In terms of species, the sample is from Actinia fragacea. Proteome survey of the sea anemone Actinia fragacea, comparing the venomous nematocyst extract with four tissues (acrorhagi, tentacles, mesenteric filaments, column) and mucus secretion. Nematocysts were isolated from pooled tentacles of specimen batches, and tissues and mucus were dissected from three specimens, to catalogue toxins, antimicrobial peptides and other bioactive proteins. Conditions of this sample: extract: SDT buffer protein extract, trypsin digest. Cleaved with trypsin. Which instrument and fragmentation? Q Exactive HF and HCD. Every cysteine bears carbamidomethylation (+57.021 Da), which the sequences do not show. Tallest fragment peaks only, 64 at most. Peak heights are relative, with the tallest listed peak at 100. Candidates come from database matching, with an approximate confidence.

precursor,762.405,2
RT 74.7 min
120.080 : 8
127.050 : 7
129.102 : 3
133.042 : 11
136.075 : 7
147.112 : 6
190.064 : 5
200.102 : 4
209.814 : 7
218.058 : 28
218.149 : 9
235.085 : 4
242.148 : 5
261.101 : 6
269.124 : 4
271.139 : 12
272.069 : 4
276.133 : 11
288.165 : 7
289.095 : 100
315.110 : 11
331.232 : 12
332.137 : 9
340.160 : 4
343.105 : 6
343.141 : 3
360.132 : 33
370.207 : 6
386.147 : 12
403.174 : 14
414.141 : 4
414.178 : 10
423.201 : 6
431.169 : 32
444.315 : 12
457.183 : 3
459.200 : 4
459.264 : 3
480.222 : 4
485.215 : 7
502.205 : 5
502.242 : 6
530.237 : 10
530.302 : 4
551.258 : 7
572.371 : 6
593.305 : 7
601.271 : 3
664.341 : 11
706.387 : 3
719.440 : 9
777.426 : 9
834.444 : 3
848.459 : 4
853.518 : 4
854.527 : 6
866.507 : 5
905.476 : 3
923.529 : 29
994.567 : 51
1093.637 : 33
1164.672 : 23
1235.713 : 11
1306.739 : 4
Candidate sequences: {"CGAAAVAGFFQILAK": "very strong, 99%"}
Modified residues: only the fixed ones
Elemental formula: C70H110N18O18S
Calculated monoisotopic mass: 1522.7966 Da
Backbone bonds with an ion: 13 of 14
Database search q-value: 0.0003
Precursor neutral mass: 1522.795 Da
Residues whose order the peaks leave open: C1-G2
Peak labels: 120.080 immonium F, 129.102 y1-H2O+, 133.042 a1+, 147.112 y1+, 190.064 a2+, 200.102 internal GAA, 218.058 b2+, 218.149 y2+, 242.148 internal QI, 261.101 a3+, 271.139 internal GAAA, 276.133 internal FQ, 289.095 b3+, 331.232 y3+, 332.137 a4+, 360.132 b4+, 403.174 a5+, 423.201 internal FFQ, 431.169 b5+, 444.315 y4+, 480.222 internal GFFQ, 502.242 a6+, 530.237 b6+, 572.371 y5+, 601.271 b7+, 719.440 y6+, 866.507 y7+, 923.529 y8+, 994.567 y9+, 1093.637 y10+, 1164.672 y11+, 1235.713 y12+, 1306.739 y13+